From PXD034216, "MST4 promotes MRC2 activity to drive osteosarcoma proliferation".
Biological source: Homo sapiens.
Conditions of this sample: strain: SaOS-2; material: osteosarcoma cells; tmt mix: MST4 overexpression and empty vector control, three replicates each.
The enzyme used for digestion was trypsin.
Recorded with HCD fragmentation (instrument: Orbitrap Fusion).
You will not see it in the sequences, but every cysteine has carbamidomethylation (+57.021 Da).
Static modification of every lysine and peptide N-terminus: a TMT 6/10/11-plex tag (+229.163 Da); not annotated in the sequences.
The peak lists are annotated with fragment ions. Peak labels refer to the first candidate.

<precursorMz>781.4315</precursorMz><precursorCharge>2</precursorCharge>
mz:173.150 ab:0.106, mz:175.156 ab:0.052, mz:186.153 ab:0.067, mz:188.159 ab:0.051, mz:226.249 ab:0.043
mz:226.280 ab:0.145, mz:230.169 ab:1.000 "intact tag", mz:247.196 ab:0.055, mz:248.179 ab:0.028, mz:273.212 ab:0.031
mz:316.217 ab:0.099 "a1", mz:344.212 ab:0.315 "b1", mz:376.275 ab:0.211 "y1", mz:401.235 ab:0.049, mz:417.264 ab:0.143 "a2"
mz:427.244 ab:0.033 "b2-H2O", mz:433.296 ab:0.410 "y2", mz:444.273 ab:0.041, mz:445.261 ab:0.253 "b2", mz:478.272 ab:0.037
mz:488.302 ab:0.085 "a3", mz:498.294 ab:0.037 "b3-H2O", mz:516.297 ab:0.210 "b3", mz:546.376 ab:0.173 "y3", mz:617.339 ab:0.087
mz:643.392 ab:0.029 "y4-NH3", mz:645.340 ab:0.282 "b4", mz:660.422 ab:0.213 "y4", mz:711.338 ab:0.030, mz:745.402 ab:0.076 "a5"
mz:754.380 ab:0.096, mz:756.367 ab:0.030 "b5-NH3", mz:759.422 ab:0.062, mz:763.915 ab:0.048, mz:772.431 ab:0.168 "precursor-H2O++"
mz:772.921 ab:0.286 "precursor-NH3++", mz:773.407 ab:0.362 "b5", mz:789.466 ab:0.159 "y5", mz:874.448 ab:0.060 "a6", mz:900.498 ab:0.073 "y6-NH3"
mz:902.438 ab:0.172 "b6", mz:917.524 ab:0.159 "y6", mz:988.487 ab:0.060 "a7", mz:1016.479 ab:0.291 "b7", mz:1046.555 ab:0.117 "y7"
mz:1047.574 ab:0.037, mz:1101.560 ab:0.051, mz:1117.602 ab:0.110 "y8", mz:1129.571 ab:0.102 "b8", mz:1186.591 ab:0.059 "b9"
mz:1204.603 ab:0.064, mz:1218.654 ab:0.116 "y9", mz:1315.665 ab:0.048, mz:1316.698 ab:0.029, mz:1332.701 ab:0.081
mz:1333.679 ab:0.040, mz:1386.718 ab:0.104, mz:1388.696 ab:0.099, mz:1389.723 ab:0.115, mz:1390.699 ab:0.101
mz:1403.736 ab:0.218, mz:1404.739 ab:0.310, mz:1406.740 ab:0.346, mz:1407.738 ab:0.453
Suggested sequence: NTAEQENLGK, near certain, 99%
Theoretical neutral mass: 1560.8513 Da | Precursor mass error: -1.8 ppm | Explained intensity: 65% | Cleavages seen: 9 of 9 | Taxon: Homo sapiens | Neutral mass: 1560.848 Da | Residues whose order the peaks leave open: none